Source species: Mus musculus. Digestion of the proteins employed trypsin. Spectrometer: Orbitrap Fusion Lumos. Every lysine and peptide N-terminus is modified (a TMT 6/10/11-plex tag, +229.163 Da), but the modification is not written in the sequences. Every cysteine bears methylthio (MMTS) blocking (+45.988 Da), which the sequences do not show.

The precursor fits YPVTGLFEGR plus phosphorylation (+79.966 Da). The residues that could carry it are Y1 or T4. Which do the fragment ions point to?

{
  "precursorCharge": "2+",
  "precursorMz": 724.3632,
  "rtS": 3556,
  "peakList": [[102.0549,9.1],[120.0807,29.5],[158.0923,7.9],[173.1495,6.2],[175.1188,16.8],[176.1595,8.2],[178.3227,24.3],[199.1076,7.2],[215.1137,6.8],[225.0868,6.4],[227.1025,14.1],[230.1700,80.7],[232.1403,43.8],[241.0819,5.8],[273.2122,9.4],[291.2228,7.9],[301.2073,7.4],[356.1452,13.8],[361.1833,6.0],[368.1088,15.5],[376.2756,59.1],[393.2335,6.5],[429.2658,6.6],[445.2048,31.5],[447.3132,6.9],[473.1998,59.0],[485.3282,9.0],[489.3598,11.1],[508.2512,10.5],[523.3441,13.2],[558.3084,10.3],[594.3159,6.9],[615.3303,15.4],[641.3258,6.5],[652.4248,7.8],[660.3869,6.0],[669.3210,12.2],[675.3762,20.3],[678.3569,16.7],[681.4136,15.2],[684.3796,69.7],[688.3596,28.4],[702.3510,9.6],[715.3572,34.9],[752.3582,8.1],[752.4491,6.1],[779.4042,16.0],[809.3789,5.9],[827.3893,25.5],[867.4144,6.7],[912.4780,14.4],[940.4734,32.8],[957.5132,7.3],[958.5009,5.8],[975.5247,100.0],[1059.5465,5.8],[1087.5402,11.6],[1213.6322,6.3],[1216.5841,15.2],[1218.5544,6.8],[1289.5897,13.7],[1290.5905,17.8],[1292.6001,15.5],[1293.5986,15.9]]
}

The modified site is Y1, giving Y[+79.9663]PVTGLFEGR. The signal assigned to b1 at 473.1998, y7 at 779.4042 and y9 at 975.5247 is compatible with Y1 and not with T4.

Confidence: 99%
Assignments:
- 102.0549: immonium E
- 120.0807: immonium F
- 158.0923: y1-NH3
- 175.1188: y1
- 215.1137: y2-NH3
- 230.1700: cleaved tag
- 232.1403: y2
- 361.1833: y3
- 445.2048: a1
- 473.1998: b1
- 508.2512: y4
- 641.3258: a3
- 669.3210: b3
- 675.3762: precursor-H3PO4^2
- 678.3569: y6
- 715.3572: precursor-H2O^2
- 752.3582: b4-H2O
- 779.4042: y7
- 809.3789: b5-H2O
- 827.3893: b5
- 912.4780: a6
- 940.4734: b6
- 957.5132: y9-H2O
- 958.5009: y9-NH3
- 975.5247: y9
- 1059.5465: a7
- 1087.5402: b7
- 1216.5841: b8